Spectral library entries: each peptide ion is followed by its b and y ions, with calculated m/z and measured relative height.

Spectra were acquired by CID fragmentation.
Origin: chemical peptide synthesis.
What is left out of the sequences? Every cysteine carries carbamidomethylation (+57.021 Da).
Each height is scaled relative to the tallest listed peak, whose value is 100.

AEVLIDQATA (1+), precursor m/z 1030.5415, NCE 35
413.239; 4 b4
505.225; 4 y5
526.324; 11 b5
618.309; 4 y6
641.350; 5 b6
731.393; 5 y7
769.409; 21 b7
830.462; 3 y8
840.446; 100 b8
941.494; 87 b9
959.504; 1 y9

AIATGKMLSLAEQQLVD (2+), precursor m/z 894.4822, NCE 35
357.213; 2 b4
414.235; 1 b5
474.256; 5 y4
529.307; 2 b11²⁺
542.330; 5 b6
602.314; 17 y5
657.858; 1 b13²⁺
673.370; 6 b7
687.869; 2 y12²⁺
716.379; 1 y13²⁺
721.887; 20 b14²⁺
731.357; 17 y6
766.903; 9 y14²⁺
778.429; 85 b15²⁺
786.454; 55 b8
802.394; 47 y7
827.963; 100 b16²⁺
858.964; 5 y16²⁺
873.486; 27 b9
915.478; 10 y8
986.570; 59 b10
1002.510; 38 y9
1057.607; 37 b11
1115.594; 3 y10
1186.650; 18 b12
1246.635; 3 y11
1314.709; 11 b13
1374.730; 2 y12
1431.751; 2 y13
1442.767; 7 b14

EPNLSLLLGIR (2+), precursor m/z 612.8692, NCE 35
175.119; 5 y1
288.203; 8 y2
345.224; 76 y3
454.230; 2 b4
458.309; 56 y4
499.821; 7 y9²⁺
541.262; 2 b5
548.348; 3 y10²⁺
571.393; 57 y5
654.346; 3 b6
684.477; 47 y6
767.430; 2 b7
771.509; 100 y7
880.514; 4 b8
884.593; 5 y8
998.636; 2 y9